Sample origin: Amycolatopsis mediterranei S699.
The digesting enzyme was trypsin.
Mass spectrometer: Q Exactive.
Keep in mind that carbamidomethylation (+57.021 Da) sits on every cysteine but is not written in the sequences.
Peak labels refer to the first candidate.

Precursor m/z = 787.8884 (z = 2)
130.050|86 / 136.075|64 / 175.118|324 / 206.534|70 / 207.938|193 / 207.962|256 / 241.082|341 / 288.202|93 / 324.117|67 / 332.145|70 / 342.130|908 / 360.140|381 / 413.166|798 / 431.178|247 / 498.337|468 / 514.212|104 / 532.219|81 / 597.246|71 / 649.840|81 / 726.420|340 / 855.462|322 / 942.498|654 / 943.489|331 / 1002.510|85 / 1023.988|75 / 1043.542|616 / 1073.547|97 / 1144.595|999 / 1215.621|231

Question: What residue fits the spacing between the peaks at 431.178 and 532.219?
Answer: Between the peaks lies a gap of 101.041, matching threonine (T), for which the residue mass is 101.048.

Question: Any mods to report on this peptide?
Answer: Yes. The peptide carries the following: acetylation on the N-terminus.

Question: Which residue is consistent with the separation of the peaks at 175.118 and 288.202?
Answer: The gap amounts to 113.084; the matching residue is leucine or isoleucine (L/I) at residue mass 113.084.

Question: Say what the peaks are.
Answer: 175.118 -> y1 +R; 288.202 -> y2 +L; 498.337 -> y4 +PL; 726.420 -> y6 +NN; 855.462 -> y7 +E; 942.498 -> y8 +S; 1043.542 -> y9 +T; 1144.595 -> y10 +T; 1215.621 -> y11 +A; 130.050 -> b1 +(ac)-S; 360.140 -> b3 +ET; 431.178 -> b4 +A; 532.219 -> b5 +T; 649.840 -> y12-H2O++; 241.082 -> b2-H2O; 342.130 -> b3-H2O; 413.166 -> b4-H2O; 514.212 -> b5-H2O; 332.145 -> a3

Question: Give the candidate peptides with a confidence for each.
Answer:
#1 (ac)-SETATTSENNPLLR (prob. 99%)